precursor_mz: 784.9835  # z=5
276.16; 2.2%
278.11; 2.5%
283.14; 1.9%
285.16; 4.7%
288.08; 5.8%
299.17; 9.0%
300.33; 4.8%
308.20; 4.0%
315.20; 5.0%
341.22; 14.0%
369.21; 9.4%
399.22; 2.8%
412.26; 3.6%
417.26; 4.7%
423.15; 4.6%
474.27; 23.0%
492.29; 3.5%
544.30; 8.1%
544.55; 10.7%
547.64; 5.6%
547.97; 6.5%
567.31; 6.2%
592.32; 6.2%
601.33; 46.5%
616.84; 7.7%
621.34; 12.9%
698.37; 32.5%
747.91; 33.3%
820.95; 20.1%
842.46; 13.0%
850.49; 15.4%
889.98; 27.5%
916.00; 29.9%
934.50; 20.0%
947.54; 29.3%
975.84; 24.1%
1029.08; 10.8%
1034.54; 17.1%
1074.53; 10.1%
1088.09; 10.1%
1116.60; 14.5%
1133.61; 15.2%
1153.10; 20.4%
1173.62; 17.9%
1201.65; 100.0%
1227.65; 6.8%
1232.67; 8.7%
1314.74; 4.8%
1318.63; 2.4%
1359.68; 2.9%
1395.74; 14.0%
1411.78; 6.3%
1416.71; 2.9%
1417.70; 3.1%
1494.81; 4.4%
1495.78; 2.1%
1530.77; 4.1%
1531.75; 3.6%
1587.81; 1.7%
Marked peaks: b3 288.08, y9^2+ 474.27, y15^3+ 547.64, y15^3+ isotope 547.97, y15^2+ 820.95, y8 850.49, y9 947.54
Likeliest peptide: GDDYFNYNVQQTSTNPPLPEPGYFTKPPLVAHASR [low, 60%]

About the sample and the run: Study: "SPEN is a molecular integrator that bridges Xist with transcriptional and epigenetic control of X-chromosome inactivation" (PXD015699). Species sampled: Mus musculus. Conditions of this sample: material: nuclear extract; extract: GFP-trap immunoprecipitate. The protease used was trypsin. Spectra were acquired by HCD fragmentation; the instrument was Q Exactive HF-X.